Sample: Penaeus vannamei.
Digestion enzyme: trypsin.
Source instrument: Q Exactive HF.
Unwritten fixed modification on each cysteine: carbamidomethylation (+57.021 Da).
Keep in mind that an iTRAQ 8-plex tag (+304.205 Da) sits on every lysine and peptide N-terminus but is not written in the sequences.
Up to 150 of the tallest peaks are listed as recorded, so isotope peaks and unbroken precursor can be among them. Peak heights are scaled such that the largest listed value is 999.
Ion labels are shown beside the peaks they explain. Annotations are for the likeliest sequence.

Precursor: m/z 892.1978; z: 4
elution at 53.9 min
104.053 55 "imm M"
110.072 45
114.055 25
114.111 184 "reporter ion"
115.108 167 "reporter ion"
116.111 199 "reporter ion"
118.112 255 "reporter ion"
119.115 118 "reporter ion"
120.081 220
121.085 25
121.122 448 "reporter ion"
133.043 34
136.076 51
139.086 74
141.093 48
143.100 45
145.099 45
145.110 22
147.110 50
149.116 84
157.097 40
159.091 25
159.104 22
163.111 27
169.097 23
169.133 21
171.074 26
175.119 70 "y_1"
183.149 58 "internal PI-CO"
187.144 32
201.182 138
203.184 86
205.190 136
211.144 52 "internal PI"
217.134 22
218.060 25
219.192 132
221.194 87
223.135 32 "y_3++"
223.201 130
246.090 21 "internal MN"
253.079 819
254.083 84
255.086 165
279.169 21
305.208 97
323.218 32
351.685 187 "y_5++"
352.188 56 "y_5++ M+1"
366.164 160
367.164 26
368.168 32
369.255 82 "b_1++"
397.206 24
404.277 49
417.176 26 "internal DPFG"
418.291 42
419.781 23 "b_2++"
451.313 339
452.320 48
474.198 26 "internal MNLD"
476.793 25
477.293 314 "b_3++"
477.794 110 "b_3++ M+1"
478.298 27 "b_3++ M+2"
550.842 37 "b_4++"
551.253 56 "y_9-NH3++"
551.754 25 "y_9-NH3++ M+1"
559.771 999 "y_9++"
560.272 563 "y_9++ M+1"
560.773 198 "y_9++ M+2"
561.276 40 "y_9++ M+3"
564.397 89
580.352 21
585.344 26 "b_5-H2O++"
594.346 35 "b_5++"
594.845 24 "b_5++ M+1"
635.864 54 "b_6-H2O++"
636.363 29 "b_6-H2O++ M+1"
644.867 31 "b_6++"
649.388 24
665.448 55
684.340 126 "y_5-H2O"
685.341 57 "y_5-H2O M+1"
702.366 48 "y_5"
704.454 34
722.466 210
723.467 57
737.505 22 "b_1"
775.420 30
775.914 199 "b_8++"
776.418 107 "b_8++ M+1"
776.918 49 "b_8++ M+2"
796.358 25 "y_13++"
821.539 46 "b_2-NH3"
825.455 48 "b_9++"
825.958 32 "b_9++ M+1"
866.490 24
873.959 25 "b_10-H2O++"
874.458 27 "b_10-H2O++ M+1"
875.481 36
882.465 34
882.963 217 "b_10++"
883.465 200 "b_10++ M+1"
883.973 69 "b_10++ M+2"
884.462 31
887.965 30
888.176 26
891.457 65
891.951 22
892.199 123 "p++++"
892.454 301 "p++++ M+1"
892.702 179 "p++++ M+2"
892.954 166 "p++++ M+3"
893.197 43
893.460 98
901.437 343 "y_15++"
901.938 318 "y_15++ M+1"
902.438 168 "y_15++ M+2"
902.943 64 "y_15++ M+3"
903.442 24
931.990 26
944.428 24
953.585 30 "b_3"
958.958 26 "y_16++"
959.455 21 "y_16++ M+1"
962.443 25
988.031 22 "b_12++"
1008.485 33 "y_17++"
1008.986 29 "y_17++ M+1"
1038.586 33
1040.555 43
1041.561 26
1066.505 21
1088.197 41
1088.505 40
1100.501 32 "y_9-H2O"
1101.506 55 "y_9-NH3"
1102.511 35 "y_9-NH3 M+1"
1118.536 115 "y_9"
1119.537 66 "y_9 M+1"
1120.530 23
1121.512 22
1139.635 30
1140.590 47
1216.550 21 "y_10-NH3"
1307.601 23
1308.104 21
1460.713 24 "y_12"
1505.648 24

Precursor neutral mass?
By the relation M = (m/z − 1.00728) × 4, M is 3564.762 Da.

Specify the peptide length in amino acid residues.
It contains 25 residues.

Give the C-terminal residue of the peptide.
R = arginine.

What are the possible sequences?
KTDFSTFDVDPIMNLDPFGDQENRR
How sure: 99%

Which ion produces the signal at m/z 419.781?
Ion: b_2++. m/z: 419.781. Corresponds to the first 2 residues (KT), charge 2+.

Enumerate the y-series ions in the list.
y1, y3, y5, y9, y12, y13, y15, y16 and y17.

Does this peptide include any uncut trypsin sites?
2 in total, after K1 and R24.

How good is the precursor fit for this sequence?
Computed m/z 892.2015, giving -4.1 ppm error.